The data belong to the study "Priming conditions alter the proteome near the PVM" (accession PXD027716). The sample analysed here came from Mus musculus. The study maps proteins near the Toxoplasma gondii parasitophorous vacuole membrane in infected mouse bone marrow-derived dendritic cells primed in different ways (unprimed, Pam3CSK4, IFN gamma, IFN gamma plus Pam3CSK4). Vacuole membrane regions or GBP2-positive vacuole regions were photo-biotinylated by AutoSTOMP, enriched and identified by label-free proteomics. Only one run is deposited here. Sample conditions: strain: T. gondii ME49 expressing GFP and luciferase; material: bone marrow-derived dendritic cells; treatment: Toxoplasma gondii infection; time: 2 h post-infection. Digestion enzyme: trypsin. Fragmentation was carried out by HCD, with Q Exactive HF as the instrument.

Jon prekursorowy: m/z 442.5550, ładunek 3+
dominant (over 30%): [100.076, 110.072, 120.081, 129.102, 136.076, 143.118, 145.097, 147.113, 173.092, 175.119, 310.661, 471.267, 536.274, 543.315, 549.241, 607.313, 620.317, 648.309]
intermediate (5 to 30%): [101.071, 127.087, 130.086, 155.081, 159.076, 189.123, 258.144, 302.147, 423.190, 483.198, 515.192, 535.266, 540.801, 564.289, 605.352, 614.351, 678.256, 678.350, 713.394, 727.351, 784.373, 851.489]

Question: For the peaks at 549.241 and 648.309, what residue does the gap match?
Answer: The peaks are 99.068 apart, matching valine (V) with residue mass 99.068.

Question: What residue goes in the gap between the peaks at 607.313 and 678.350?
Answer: The step is 71.037; alanine (A) has residue mass 71.037 and matches it.

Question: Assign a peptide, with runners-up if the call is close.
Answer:
#1 YRDNVAALM[Oxidation]EK 99%

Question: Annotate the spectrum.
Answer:
129.102 → y1-H2O+
130.086 → y1-NH3+
136.076 → imm Y
147.113 → y1+
258.144 → y2-H2O+
423.190 → y3+
536.274 → y4+
543.315 → y5-CH4SO+
549.241 → b4+
607.313 → y5+
614.351 → y6-CH4SO+
620.317 → a5+
648.309 → b5+
678.350 → y6+

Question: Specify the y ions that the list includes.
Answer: y1, y3, y4, y5 and y6.